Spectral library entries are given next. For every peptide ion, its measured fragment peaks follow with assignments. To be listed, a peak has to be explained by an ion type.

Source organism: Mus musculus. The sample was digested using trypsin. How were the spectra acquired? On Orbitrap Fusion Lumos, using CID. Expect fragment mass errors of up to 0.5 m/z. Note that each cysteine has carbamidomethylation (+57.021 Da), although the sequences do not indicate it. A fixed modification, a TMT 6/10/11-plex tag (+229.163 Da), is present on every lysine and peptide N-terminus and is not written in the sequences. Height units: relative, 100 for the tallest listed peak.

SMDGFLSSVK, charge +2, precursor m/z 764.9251
- 376.1 43% "y1"
- 475.2 21% "y2"
- 562.3 23% "y3"
- 563.2 91% "b3"
- 620.3 24% "b4"
- 649.4 19% "y4"
- 756.0 67% "prec-H2O++"
- 966.5 100% "y7"
- 1081.6 20% "y8"
P(correct): 99%

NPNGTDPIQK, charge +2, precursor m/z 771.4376
- 316.2 4% "a1"
- 344.2 18% "b1"
- 376.2 7% "y1"
- 504.3 10% "y2"
- 555.2 5% "b3"
- 695.3 4% "b5-H2O"
- 696.3 4% "b5-NH3"
- 713.3 10% "b5"
- 714.4 100% "y4"
- 715.4 13% "y4 M+1"
- 762.6 16% "prec-H2O++"
- 811.3 6% "b6-NH3"
- 828.4 87% "b6"
- 930.6 4% "y6"
- 987.6 5% "y7"
- 1038.5 6% "b8"
- 1166.4 6% "b9"
- 1198.6 34% "y9"
- 1199.6 6% "y9 M+1"
P(correct): 99%